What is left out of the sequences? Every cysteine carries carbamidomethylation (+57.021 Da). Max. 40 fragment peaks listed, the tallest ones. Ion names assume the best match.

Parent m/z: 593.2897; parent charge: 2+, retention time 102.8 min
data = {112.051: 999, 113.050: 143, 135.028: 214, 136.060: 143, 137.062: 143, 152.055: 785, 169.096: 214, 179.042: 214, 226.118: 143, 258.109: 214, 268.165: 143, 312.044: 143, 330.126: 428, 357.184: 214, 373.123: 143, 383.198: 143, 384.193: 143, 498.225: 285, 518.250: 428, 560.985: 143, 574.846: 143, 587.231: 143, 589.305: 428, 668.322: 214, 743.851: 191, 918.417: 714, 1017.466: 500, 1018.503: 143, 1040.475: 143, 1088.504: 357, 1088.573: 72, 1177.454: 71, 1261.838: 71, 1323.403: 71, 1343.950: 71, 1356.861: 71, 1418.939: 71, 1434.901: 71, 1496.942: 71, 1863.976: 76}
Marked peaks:
y5 518.250
y6 +A 589.305
y9 +DDV 918.417
y10 +V 1017.466
y11 +A 1088.504
b2 +PA 169.096
b3 +V 268.165
b4 +D 383.198
b5 +D 498.225
b7 +VA 668.322
internal AAD 258.109
internal VDD 330.126
Leading candidate: PAVDDVAADANK
Assignment confidence: 99%
Runners-up: n/a
Mods: none
Elemental formula: C49H80N14O20
Precursor mass error: -2.1 ppm
Share of listed intensity explained: 45%
Cleavages seen: 7 of 11
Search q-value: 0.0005
Stretches of unproven order: A8-K12

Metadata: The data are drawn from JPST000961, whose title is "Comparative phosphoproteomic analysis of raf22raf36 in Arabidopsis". Organism(s): Arabidopsis thaliana. Digest: trypsin. Analysis was carried out on TripleTOF 5600.